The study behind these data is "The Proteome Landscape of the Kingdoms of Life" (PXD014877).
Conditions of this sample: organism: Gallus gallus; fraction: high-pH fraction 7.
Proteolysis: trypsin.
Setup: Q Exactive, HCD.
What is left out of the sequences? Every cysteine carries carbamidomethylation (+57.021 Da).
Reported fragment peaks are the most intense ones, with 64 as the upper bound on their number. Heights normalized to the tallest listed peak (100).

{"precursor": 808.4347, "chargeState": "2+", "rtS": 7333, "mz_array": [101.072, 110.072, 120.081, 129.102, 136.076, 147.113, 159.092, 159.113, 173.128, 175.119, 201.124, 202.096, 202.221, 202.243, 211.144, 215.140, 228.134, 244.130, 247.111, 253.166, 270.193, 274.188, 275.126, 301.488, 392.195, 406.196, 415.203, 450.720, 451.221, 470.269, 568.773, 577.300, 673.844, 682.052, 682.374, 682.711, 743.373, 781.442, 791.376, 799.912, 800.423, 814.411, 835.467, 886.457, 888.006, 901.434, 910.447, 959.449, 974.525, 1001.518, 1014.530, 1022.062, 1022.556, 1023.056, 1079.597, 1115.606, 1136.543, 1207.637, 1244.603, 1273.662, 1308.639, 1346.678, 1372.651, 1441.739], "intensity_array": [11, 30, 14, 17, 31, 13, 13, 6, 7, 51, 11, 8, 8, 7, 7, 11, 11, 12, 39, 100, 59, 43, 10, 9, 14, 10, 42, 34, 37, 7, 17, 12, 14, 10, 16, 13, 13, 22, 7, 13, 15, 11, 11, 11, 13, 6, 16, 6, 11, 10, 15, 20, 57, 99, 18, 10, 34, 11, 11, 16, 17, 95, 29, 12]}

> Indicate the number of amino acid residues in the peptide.
Its length is 13 residues.

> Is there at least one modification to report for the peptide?
The answer is no.

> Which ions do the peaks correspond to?
y1 at 175.119; y7 at 910.447; y9 at 1136.543; y9^2 at 568.773; y11 at 1346.678; y11^2 at 673.844; b2 at 270.193; b7 at 835.467; b9 at 1079.597; b12 at 1441.739; y3-17 at 392.195; y12-17^2 at 743.373; b2-17 at 253.166; Imm-Q at 101.072; Imm-Y at 136.076

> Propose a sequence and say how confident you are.
#1 IRPLPEEMIQYAR [very high]

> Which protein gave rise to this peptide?
Exosome complex component 10 (EXOSC10, A0A8V0ZSG2, Gallus gallus), residues 383 to 395.